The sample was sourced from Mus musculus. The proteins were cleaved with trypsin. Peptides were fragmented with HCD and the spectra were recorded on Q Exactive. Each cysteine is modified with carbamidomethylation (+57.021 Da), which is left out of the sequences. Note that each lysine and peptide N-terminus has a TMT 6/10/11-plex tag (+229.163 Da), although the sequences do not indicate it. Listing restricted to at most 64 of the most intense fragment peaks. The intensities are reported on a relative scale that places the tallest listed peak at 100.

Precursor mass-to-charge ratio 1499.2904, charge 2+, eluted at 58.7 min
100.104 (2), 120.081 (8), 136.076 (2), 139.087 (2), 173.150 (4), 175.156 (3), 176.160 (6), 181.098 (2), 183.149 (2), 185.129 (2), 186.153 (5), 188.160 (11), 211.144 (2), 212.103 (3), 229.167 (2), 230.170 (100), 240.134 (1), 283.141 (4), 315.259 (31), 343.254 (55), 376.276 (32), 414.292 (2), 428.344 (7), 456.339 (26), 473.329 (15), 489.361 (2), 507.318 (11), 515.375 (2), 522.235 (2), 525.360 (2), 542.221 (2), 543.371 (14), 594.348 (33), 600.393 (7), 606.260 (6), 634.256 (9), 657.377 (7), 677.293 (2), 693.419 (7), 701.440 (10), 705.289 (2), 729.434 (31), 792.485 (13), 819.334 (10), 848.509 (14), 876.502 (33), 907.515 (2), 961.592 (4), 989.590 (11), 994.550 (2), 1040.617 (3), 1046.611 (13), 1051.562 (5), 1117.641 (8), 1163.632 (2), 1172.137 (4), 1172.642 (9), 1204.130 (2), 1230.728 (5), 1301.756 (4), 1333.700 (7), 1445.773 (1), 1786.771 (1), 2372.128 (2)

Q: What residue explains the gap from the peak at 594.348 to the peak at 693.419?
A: That is a gap of 99.071, so it matches valine (V) (residue mass 99.068).

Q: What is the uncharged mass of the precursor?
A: Computed: 2996.566 Da. Method: (m/z − 1.00728) × 2.

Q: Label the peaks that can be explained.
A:
| m/z | ion |
|---|---|
| 376.276 | y1 |
| 507.318 | y2 |
| 594.348 | y3 |
| 693.419 | y4 |
| 792.485 | y5 |
| 907.515 | y6 |
| 994.550 | y7 |
| 1051.562 | y8 |
| 1333.700 | y11 |
| 343.254 | b1 |
| 456.339 | b2 |
| 543.371 | b3 |
| 600.393 | b4 |
| 729.434 | b5 |
| 876.502 | b6 |
| 989.590 | b7 |
| 1046.611 | b8 |
| 1117.641 | b9 |
| 1230.728 | b10 |
| 1301.756 | b11 |
| 525.360 | b3-H2O |
| 315.259 | a1 |
| 428.344 | a2 |
| 515.375 | a3 |
| 701.440 | a5 |
| 848.509 | a6 |
| 961.592 | a7 |
| 185.129 | internal AL |
| 212.103 | internal PN |
| 283.141 | internal PNA |
| 542.221 | internal PNAGSD |
| 120.081 | F immonium |
| 230.170 | tag ion |

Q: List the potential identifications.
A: {"LISGEFIGALAM[+15.9949]SEPNAGSDVVSMK": "firm, 99%"}

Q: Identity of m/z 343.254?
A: The ion b1 gives the peak at m/z 343.254; it corresponds to the first residue (L), charge 1+.